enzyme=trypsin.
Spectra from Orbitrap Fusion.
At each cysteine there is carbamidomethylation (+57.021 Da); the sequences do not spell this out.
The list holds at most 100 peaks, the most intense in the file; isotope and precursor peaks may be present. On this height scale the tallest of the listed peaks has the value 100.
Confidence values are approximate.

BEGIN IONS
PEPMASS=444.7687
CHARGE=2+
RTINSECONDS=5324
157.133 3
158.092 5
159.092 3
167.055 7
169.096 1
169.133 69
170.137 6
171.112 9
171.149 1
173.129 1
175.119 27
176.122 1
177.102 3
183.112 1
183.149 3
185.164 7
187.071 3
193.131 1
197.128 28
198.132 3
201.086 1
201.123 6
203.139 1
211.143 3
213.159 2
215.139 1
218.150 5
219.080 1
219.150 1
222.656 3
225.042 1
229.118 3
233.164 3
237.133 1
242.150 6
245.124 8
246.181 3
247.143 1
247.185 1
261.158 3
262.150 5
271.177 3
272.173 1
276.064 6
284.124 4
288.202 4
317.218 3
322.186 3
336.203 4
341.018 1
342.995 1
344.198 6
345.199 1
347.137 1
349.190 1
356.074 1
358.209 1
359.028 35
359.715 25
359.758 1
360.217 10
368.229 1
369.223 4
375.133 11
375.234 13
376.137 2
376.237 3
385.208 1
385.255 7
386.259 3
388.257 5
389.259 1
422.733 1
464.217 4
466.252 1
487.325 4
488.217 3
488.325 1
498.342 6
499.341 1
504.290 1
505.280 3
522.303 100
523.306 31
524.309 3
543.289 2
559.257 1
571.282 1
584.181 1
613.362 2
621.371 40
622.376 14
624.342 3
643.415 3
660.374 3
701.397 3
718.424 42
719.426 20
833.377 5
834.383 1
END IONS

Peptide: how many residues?
8 residues in total.

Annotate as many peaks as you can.
175.119 -> y1 | 262.150 -> y2 | 375.234 -> y3 | 522.303 -> y4 | 621.371 -> y5 | 718.424 -> y6 | 359.715 -> y6^2+ | 171.112 -> b2 | 158.092 -> y1-17 | 245.124 -> y2-17 | 358.209 -> y3-17 | 504.290 -> y4-18 | 505.280 -> y4-17 | 701.397 -> y6-17 | 169.133 -> int. PV-28 | 173.129 -> int. LS-28 | 183.112 -> int. LS-18 | 183.149 -> int. IP-28 | 197.128 -> int. PV | 201.123 -> int. LS | 211.143 -> int. IP | 219.150 -> int. VF-28 | 233.164 -> int. FL-28 | 247.143 -> int. VF | 261.158 -> int. FL | 344.198 -> int. PVF | 170.137 -> int. PV-28 M+1 | 176.122 -> y1 M+1 | 198.132 -> int. PV M+1 | 345.199 -> int. PVF M+1 | 360.217 -> y6^2+ M+1 | 376.237 -> y3 M+1 | 523.306 -> y4 M+1 | 524.309 -> y4 M+2 | 622.376 -> y5 M+1 | 719.426 -> y6 M+1

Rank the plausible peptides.
1. GIPVFLSR (confidence 99%)
Likely also present: CDVIAEGVVAAVK, charge 3, m/z 444.24; its peaks: 246.181 -> y2 | 276.064 -> b2 | 317.218 -> y3 | 375.133 -> b3 | 388.257 -> y4 | 487.325 -> y5 | 488.217 -> b4 | 559.257 -> b5 | 643.415 -> y7